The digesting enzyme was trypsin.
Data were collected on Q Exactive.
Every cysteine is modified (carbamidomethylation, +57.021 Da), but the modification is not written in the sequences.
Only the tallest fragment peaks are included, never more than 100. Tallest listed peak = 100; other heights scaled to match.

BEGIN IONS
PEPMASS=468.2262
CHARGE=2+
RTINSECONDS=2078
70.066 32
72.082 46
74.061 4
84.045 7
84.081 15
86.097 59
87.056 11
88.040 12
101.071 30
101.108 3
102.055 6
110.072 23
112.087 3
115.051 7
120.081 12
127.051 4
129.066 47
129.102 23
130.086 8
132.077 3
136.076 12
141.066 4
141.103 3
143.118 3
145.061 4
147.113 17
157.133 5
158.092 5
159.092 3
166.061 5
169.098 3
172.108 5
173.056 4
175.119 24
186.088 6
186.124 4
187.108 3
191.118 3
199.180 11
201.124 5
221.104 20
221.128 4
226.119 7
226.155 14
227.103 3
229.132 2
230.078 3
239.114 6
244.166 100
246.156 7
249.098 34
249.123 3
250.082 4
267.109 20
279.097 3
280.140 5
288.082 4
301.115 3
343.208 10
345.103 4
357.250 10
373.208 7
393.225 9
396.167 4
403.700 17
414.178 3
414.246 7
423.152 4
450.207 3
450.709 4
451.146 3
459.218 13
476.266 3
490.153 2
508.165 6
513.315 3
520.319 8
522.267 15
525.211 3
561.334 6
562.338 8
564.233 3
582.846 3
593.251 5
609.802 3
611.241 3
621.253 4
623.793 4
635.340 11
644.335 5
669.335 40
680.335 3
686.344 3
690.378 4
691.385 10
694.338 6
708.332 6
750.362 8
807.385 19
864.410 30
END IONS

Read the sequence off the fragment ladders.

A precursor at m/z 468.2262 with charge 2+ means a neutral mass of 934.438 Da.

In the y series, reading runs from the C-terminus and begins at water plus a proton (19.018):
y1 147.113: +128.095 = K
y2 244.166: +97.053 = P
y3 357.250: +113.084 = L/I
y4 520.319: +163.069 = Y
y5 635.340: +115.021 = D
y6 750.362: +115.022 = D
y7 807.385: +57.023 = G
y8 864.410: +57.025 = G
Delta mass, final y ion to intact peptide (MH+): 71.04 = A

b ladder as read from the N-terminus, with a proton (1.007) as the base:
b(n) 129.066: +128.059 = a gap that fits Q, or A + G (order open)
b(n) 186.088: +57.022 = G
b(n) 301.115: +115.027 = D

So the match is AGGDDYLPK, and its mass works out to 934.440 Da. The ladders do not distinguish L from I.

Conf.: 99%
Identified fragments:
m/z 70.066: imm P
m/z 84.081: imm K-NH3
m/z 86.097: imm L/I
m/z 87.056: GG-CO internal
m/z 88.040: imm D
m/z 101.071: a2
m/z 101.108: imm K
m/z 115.051: GG internal
m/z 129.066: b2
m/z 129.102: y1-H2O
m/z 130.086: y1-NH3
m/z 136.076: imm Y
m/z 145.061: GD-CO internal
m/z 147.113: y1
m/z 158.092: a3
m/z 173.056: GD internal
m/z 186.088: b3
m/z 226.155: y2-H2O
m/z 230.078: GGD internal
m/z 244.166: y2
m/z 279.097: DY internal
m/z 288.082: GDD internal
m/z 301.115: b4
m/z 345.103: GGDD internal
m/z 357.250: y3
m/z 451.146: GDDY internal
m/z 459.218: precursor-H2O 2+
m/z 520.319: y4
m/z 635.340: y5
m/z 750.362: y6
m/z 807.385: y7
m/z 864.410: y8